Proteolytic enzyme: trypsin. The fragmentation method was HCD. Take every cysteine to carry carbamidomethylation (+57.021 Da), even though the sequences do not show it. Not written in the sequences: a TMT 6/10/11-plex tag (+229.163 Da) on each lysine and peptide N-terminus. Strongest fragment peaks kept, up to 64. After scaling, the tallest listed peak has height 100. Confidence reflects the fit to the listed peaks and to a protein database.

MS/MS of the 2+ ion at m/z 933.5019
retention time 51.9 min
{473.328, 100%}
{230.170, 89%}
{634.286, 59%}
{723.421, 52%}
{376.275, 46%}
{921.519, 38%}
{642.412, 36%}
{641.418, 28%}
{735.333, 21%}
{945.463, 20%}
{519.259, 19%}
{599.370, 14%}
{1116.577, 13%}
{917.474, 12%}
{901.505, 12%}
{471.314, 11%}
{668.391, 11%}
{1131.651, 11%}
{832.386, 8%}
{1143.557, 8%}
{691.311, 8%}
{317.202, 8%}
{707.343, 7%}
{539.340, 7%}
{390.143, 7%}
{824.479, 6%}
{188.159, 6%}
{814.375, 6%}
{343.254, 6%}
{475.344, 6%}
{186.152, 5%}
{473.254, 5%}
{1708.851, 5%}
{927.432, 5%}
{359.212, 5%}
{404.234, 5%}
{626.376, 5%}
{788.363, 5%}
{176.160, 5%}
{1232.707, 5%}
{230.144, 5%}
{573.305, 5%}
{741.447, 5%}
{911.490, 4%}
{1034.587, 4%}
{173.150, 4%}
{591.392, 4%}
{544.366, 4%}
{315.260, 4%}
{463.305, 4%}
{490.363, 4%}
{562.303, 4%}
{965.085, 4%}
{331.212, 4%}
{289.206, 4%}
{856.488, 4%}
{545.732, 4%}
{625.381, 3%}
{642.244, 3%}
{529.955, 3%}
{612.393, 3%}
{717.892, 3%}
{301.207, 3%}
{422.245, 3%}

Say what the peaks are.
cleaved tag 230.170 | a1 289.206 | b1 317.202 | y1 376.275 | b2 404.234 | b3 519.259 | y2 539.340 | y3 626.376 | b4 634.286 | a5 707.343 | y4 723.421 | b5 735.333 | b6-H2O 814.375 | y5 824.479 | b6 832.386 | a7 917.474 | y6 921.519 | b7 945.463 | y8 1131.651 | b9 1143.557 | y9 1232.707

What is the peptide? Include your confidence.
SSDDTPLPTPSYK, 0.99

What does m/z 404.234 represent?
The peak at m/z 404.234 is b2: the first 2 residues (SS), charge 1+.

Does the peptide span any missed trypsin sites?
No missed sites.

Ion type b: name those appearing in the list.
b1, b2, b3, b4, b5, b6, b7 and b9.

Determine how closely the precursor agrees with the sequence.
Using the theoretical m/z of 933.4985, one obtains an error of +3.7 ppm.